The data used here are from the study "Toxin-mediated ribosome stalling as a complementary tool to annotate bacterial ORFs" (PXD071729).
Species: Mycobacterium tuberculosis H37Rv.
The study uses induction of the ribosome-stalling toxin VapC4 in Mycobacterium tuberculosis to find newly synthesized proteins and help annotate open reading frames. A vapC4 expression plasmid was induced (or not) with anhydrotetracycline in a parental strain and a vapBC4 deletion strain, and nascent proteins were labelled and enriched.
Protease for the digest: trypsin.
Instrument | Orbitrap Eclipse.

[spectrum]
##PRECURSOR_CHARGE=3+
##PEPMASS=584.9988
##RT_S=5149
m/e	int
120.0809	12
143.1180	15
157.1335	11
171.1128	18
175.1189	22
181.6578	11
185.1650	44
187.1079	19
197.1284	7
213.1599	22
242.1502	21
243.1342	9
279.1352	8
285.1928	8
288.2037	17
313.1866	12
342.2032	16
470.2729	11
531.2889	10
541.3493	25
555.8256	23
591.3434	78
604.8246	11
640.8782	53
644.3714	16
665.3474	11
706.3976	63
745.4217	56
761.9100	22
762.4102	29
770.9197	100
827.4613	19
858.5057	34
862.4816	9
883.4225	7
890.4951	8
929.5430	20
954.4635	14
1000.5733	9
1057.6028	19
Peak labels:
y1+ 175.1189
y4+ 470.2729
y10++ 555.8256
y11++ 591.3434
y12++ 640.8782
y13++ 706.3976
y14++ 770.9197
y15++ 827.4613
b2+ 213.1599
b3+ 342.2032
y14-H2O++ 761.9100
y14-NH3++ 762.4102
a2+ 185.1650
internal LE 243.1342
First choice: VLEMVASIQGVRPPTR
Probability: 99%
Other possibilities: n/a
Modified residues: none
Elemental formula: C76H133N23O22S
Calculated mass: 1751.9716 Da
Protein: Inactive dihydropteroate synthase 2 (folP2, P9WNC9)
Protein's organism: Mycobacterium tuberculosis
Precursor neutral mass: 1751.975 Da
Apparently also in the isolation window: LGAALTIQDLR (2+, m/z 585.85): b2+ 171.1128, b3+ 242.1502, y2+ 288.2037, b4+ 313.1866, y4+ 531.2889, y5+ 644.3714, y6+ 745.4217, y7+ 858.5057, y8+ 929.5430, y10+ 1057.6028